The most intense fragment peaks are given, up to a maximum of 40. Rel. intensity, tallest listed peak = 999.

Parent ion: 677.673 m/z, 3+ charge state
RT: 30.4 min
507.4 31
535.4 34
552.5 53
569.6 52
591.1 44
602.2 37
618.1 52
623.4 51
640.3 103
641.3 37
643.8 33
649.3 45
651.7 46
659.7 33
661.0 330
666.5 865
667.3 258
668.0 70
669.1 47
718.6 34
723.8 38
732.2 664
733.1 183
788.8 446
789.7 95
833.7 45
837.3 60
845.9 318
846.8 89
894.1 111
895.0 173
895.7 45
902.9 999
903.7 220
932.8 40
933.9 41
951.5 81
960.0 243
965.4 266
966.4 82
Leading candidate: LNNNLNNNSTVDSEINKK
Confidence: strong
Monoisotopic mass: 2030.0029 Da
Share of listed intensity explained: 40%
Bond coverage: 6 of 17
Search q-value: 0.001
Protein: Lon protease (lon, Q6MTF4)
Protein positions: 219-236
Peak annotations:
| m/z | ion |
|---|---|
| 618.1 | y11²⁺ |
| 640.3 | y17³⁺ |
| 732.2 | y13²⁺ |
| 788.8 | y14²⁺ |
| 845.9 | y15²⁺ |
| 902.9 | y16²⁺ |

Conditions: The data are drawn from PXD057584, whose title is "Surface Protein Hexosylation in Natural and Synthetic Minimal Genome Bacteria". Species listed for the study: Mycoplasmoides genitalium G37 and Mycoplasma mycoides subsp. capri str. GM12. Experimental condition: strain: JCVI-Syn3A; material: membrane-enriched cell fraction; genotype: synthetic minimal genome; medium: SP4 medium with 3 mg/mL maltose; time: stationary phase; extract: trypsin/Lys-C digest, C18 cleanup. Proteins were cut into peptides with trypsin. Spectra from LTQ Orbitrap Velos Pro. Fragments were measured at unit resolution, so match them within 0.5 m/z.